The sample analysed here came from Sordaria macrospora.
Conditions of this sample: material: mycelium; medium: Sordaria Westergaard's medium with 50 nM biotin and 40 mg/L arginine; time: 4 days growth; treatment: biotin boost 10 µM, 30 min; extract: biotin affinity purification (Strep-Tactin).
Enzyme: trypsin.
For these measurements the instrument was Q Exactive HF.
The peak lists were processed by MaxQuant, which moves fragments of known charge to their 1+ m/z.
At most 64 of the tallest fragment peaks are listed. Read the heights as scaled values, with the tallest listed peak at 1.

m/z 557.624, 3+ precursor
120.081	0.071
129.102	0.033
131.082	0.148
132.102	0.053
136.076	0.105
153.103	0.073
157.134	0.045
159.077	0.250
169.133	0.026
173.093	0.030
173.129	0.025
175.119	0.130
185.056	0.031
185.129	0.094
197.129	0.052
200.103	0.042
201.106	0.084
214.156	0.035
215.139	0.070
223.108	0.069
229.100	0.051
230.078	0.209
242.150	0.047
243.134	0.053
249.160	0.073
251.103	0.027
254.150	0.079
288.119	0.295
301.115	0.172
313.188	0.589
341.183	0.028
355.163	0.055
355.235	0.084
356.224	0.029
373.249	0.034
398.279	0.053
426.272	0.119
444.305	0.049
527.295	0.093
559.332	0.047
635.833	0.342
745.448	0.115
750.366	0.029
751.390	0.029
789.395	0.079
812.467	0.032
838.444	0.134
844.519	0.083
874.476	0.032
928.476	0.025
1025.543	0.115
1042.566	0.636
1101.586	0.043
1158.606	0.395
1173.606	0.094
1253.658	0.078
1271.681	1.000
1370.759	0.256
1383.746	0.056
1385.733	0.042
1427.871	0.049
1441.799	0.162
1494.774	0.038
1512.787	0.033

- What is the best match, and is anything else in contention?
  SAEIPMPASLDDIRR
ID confidence: firm, 99%

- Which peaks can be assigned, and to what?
  175.119 [y1] | 444.305 [y3] | 559.332 [y4] | 874.476 [y7] | 1042.566 [y9] | 1173.606 [y10] | 635.833 [y11 2+] | 1383.746 [y12] | 1512.787 [y13] | 159.077 [b2] | 288.119 [b3] | 1025.543 [y9-NH3] | 1494.774 [y13-H2O] | 131.082 [a2]